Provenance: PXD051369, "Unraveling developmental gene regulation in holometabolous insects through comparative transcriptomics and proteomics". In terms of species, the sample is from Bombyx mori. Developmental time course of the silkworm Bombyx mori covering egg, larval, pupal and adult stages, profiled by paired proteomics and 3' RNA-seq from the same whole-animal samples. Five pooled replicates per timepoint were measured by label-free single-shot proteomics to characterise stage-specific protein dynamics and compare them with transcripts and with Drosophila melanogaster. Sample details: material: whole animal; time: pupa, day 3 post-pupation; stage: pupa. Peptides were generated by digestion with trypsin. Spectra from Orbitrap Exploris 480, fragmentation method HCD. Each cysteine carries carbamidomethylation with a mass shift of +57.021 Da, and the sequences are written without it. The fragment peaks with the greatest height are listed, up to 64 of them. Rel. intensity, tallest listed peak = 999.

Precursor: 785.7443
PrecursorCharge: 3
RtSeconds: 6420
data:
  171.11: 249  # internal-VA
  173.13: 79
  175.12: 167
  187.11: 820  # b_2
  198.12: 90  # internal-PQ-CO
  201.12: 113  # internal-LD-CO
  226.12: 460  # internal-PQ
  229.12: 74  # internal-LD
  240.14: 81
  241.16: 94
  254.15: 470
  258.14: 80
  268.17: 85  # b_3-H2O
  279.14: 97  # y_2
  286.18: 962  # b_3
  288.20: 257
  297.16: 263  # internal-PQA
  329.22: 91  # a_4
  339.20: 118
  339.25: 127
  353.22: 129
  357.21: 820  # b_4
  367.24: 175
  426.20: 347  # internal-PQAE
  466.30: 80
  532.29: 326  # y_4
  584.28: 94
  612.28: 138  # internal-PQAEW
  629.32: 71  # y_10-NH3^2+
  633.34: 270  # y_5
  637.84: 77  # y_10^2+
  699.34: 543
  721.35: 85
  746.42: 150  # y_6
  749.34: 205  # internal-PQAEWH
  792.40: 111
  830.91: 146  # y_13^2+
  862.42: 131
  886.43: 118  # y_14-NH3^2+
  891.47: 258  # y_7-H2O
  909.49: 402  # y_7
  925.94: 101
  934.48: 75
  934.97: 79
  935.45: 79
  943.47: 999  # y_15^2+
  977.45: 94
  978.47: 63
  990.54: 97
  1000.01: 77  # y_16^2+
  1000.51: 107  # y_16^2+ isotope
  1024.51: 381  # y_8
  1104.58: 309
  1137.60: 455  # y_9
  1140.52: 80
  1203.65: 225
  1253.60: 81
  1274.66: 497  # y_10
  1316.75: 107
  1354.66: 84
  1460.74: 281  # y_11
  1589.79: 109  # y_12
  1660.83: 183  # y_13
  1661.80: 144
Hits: {"SVVAIPQAEWHLDYLTPRPY": "99%"}
PTMs: none; Calculated mass: 2354.2059 Da; Precursor mass error: +2.2 ppm; Intensity explained: 69%; Bonds covered: 15 of 19; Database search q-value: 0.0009; Specificity: one end was not made by the enzyme; Residues whose order the peaks leave open: S1-V2, P6-Q7, P17-R18, P19-Y20